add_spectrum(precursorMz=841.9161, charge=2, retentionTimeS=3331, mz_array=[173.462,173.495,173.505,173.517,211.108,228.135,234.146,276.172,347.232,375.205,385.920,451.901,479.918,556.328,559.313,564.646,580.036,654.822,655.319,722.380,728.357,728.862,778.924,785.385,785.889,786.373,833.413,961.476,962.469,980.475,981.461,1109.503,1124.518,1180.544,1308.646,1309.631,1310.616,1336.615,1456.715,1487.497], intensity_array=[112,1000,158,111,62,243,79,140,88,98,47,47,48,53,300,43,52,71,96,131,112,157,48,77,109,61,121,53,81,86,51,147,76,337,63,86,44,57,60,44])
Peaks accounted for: 234.146 (y2), 347.232 (y3), 559.313 (y5), 722.380 (y6), 980.475 (y8), 1109.503 (y9), 1180.544 (y10), 1308.646 (y11), 654.822 (y11²⁺), 728.357 (y12²⁺), 785.385 (y13²⁺), 228.135 (b2), 375.205 (b3), 961.476 (b8), 1124.518 (b9), 1336.615 (b11), 962.469 (y8-H2O), 211.108 (b2-NH3), 556.328 (b5-H2O), 833.413 (parent-NH3²⁺), 276.172 (int. FK), 655.319 (y11²⁺ iso1), 728.862 (y12²⁺ iso1), 785.889 (y13²⁺ iso1)
Putative IDs:
1. LNFKAEEEYPDLSK	0.99
Mods: none
Error: -1.3 ppm
Matched intensity: 59%
Bond coverage: 10 of 13
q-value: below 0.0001
From protein: Creatine kinase M-type (CKM, Q5XLD3)
Location: 12-25
Protein's organism: Sus scrofa
Neutral mass: 1681.818 Da
Residues whose order the peaks leave open: P10-D11, S13-K14

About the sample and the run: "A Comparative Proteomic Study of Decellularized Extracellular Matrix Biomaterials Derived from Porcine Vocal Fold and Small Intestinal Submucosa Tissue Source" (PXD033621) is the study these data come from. Source organism: Sus scrofa. Sample details: material: vocal fold; treatment: native (not decellularized). Digestion enzyme: trypsin. MS/MS acquired on Orbitrap Fusion.